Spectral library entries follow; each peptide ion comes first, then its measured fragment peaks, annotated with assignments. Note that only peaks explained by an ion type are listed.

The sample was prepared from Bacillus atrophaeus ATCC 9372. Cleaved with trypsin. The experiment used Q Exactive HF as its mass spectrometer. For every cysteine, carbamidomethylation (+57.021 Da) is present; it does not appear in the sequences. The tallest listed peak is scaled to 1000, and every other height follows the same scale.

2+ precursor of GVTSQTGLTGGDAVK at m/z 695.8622
- 101.071 (int. 89) <Imm-Q>
- 129.102 (int. 466) <a2>
- 147.112 (int. 148) <y1>
- 157.097 (int. 146) <b2>
- 216.099 (int. 98) <internal-SQ>
- 258.145 (int. 177) <b3>
- 317.142 (int. 112) <internal-TSQ>
- 327.166 (int. 159) <b4-H2O>
- 400.716 (int. 209) <y9-NH3(2+)>
- 546.286 (int. 226) <y6>
- 647.334 (int. 345) <y7>
- 760.409 (int. 139) <y8>
- 800.424 (int. 1000) <y9-NH3>
- 817.439 (int. 508) <y9>
- 918.491 (int. 526) <y10>
- 1115.558 (int. 94) <y12-H2O>
- 1133.583 (int. 164) <y12>
Confidence: almost certain

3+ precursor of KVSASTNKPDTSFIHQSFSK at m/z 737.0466
- 228.171 (int. 142) <b2>
- 234.145 (int. 151) <y2>
- 243.145 (int. 178) <internal-NK>
- 468.244 (int. 251) <y4>
- 579.285 (int. 129) <y5-NH3>
- 596.304 (int. 306) <y5>
- 661.318 (int. 93) <y18(3+)>
- 661.658 (int. 160) <y18(3+) 13C>
- 688.357 (int. 139) <b7>
- 697.337 (int. 265) <y12(2+)>
- 697.841 (int. 267) <y12(2+) 13C>
- 731.034 (int. 160) <prec-H2O(3+)>
- 731.377 (int. 325) <prec-NH3(3+)>
- 733.360 (int. 431) <y6>
- 816.449 (int. 183) <b8>
- 846.441 (int. 207) <y7>
- 912.448 (int. 137) <y16(2+)>
- 982.973 (int. 344) <y18-NH3(2+)>
- 991.483 (int. 1000) <y18(2+)>
- 993.516 (int. 126) <y8>
- 1028.517 (int. 203) <b10>
- 1032.509 (int. 166) <y19-NH3(2+)>
- 1041.013 (int. 269) <y19(2+)>
- 1041.518 (int. 497) <y19(2+) 13C>
- 1080.539 (int. 156) <y9>
- 1181.591 (int. 215) <y10>
- 1393.672 (int. 710) <y12>
Confidence: almost certain

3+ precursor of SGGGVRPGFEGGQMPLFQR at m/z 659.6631
- 145.061 (int. 280) <b2>
- 175.119 (int. 395) <y1>
- 183.150 (int. 288) <internal-PL-CO>
- 186.088 (int. 278) <internal-GQ>
- 202.083 (int. 157) <b3>
- 211.145 (int. 229) <internal-PL>
- 243.109 (int. 255) <internal-GGQ>
- 303.178 (int. 167) <y2>
- 330.694 (int. 661) <y5(2+)>
- 450.244 (int. 630) <y3>
- 501.247 (int. 214) <b11(2+)>
- 514.273 (int. 754) <b6>
- 529.758 (int. 159) <b12(2+)>
- 563.332 (int. 587) <y4>
- 593.786 (int. 241) <b13(2+)>
- 594.288 (int. 285) <b7-NH3>
- 643.357 (int. 303) <y5-NH3>
- 791.424 (int. 1000) <y6>
- 810.406 (int. 169) <y14(2+)>
- 815.421 (int. 524) <b9>
- 902.456 (int. 174) <y7-NH3>
- 908.455 (int. 192) <y17-NH3(2+)>
- 916.467 (int. 182) <a10>
- 916.959 (int. 348) <y17(2+)>
- 919.496 (int. 172) <y7>
- 944.457 (int. 746) <b10>
- 1001.477 (int. 351) <b11>
- 1033.534 (int. 335) <y9>
- 1058.503 (int. 590) <b12>
- 1158.567 (int. 286) <a13>
- 1186.559 (int. 918) <b13>
- 1317.601 (int. 235) <b14>
- 1318.605 (int. 308) <b14 13C>
Confidence: almost certain

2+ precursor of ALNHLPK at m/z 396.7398
- 70.066 (int. 280) <Imm-P>
- 84.081 (int. 442) <Imm-K-NH3>
- 86.097 (int. 1000) <Imm-L/I>
- 110.071 (int. 93) <Imm-H>
- 129.102 (int. 185) <y1-H2O>
- 130.086 (int. 192) <y1-NH3>
- 147.112 (int. 305) <y1>
- 157.133 (int. 931) <a2>
- 185.127 (int. 224) <b2>
- 244.165 (int. 474) <y2>
- 357.253 (int. 144) <y3>
- 361.221 (int. 119) <y6(2+)>
- 365.194 (int. 516) <internal-LNH>
- 436.226 (int. 129) <b4>
- 521.320 (int. 156) <a5>
- 549.313 (int. 138) <b5>
- 608.354 (int. 138) <y5>
Confidence: almost certain